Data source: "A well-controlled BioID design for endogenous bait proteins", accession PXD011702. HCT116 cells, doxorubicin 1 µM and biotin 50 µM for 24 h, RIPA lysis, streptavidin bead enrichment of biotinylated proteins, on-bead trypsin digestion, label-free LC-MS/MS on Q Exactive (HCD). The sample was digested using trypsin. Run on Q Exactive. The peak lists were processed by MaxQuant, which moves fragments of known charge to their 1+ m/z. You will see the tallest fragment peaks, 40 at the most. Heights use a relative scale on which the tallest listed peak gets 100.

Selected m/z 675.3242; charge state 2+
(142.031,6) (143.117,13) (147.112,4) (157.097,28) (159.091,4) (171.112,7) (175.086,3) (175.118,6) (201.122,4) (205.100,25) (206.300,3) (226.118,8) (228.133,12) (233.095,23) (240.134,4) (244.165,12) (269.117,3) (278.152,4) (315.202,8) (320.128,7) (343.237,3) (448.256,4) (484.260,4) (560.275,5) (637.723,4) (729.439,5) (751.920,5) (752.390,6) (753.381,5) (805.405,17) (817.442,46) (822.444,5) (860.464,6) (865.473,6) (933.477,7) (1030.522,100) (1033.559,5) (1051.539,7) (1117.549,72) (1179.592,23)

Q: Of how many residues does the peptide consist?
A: It has 12 residues.

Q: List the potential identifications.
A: TMSPQEVEGLMK (confidence 99%)

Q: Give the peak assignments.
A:
  1030.522 y9+
  1117.549 y10+
  205.100 a2+
  233.095 b2+
  805.405 y7+
  143.117 internal-GL-CO
  226.118 internal-PQ
  933.477 y8+
  320.128 b3+
  171.112 internal-GL
  560.275 y5-NH3+
  147.112 y1+
  278.152 y2+
  448.256 y4+

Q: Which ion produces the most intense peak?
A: The peak at m/z 1030.522 is y9+: the last 9 residues (PQEVEGLMK), charge 1+.

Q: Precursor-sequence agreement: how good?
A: Error in ppm: -2.1 (calculated m/z 675.3256).

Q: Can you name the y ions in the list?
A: y1, y2, y4, y7, y8, y9 and y10.

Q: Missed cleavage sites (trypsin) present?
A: None present.